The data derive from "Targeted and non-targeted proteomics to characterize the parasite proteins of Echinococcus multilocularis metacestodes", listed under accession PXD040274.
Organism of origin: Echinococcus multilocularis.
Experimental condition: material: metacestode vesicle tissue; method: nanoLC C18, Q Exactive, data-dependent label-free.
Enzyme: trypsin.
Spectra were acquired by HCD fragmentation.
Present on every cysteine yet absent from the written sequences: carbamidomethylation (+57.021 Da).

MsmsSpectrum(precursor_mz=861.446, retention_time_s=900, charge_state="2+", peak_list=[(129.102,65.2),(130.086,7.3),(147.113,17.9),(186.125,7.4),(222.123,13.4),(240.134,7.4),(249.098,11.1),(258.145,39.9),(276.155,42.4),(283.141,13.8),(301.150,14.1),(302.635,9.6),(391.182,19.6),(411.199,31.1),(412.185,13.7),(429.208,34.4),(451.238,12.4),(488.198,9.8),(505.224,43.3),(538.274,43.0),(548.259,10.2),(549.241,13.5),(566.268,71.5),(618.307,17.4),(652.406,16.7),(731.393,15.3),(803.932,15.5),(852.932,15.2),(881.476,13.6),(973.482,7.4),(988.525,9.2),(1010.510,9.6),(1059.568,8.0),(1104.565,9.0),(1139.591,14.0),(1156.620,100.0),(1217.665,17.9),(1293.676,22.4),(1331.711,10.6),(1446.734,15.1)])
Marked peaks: 129.102 [y1-18]; 130.086 [y1-17]; 147.113 [y1]; 186.125 [internal GK]; 258.145 [y2-18]; 276.155 [y2]; 283.141 [b3-18]; 301.150 [b3]; 391.182 [y3]; 411.199 [b4-18]; 412.185 [b4-17]; 429.208 [b4]; 451.238 [internal GKQH]; 488.198 [y4-17]; 505.224 [y4]; 538.274 [a5]; 548.259 [b5-18]; 549.241 [b5-17]; 566.268 [b5]; 618.307 [y5]; 652.406 [internal PAKELI]; 731.393 [y6]; 803.932 [y14(2+)]; 852.932 [precursor-17(2+)]; 973.482 [b9-18]; 988.525 [y8]; 1059.568 [y9]; 1139.591 [y10-17]; 1156.620 [y10]; 1217.665 [b11]; 1293.676 [y11]; 1331.711 [b12]; 1446.734 [b13]
First choice: DGKQHPAKELINDEK, probability 0.99
PTMs: none; Theoretical neutral mass: 1720.8744 Da; Matched intensity: 92%; Cleavages seen: 12 of 14; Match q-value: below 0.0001; From protein: Malate dehydrogenase, cytoplasmic (EmuJ_000417100, A0A068Y451); Position in protein: 203-217; Species: Echinococcus multilocularis; Precursor neutral mass: 1720.877 Da; Stretches of unproven order: G2-K3, K8-E9